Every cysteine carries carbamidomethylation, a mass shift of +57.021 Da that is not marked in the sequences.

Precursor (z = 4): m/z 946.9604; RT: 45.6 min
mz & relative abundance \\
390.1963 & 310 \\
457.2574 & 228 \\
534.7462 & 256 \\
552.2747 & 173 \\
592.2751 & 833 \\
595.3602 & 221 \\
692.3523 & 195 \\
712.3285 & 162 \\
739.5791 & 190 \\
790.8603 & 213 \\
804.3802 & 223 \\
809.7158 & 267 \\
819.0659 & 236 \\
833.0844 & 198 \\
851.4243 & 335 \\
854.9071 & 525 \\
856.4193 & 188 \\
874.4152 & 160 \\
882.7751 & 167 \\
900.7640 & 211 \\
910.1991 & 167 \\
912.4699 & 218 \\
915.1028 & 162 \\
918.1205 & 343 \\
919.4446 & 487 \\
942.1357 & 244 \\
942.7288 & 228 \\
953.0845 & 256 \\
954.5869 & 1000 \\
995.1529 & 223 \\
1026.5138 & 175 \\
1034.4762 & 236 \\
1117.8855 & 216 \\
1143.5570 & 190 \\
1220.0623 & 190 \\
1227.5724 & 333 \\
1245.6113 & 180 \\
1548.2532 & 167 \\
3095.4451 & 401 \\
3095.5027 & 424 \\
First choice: DAGVIHIDGGSVTNEDKPADLTM(+15.99)TLALDDLVAMGEGK
Confidence: toss-up, 60%
Measured neutral mass: 3783.812 Da
Fragment assignments: 390.1963 y4 | 552.2747 b12-H2O++ | 592.2751 y6 | 790.8603 b16++ | 854.9071 b17++ | 856.4193 b25+++ | 919.4446 y9 | 1034.4762 y10 | 1227.5724 b24++

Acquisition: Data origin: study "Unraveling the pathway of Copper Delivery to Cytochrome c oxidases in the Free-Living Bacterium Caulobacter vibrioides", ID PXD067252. Taxon: Caulobacter vibrioides NA1000. The study examines how Caulobacter vibrioides delivers copper to its aa3-type and cbb3-type cytochrome c oxidases, including the roles of the FixI ATPase, the PccA chaperone, CtaG and the outer membrane receptor TccA. Label-free proteomics compared whole-cell proteomes of wild type and Cu-trafficking or oxidase mutants, and of cells grown aerobically or microaerobically in PYE medium. Conditions of this sample: strain: NA1000; material: whole cells. Digestion enzyme: trypsin. The instrument in this experiment was timsTOF Pro.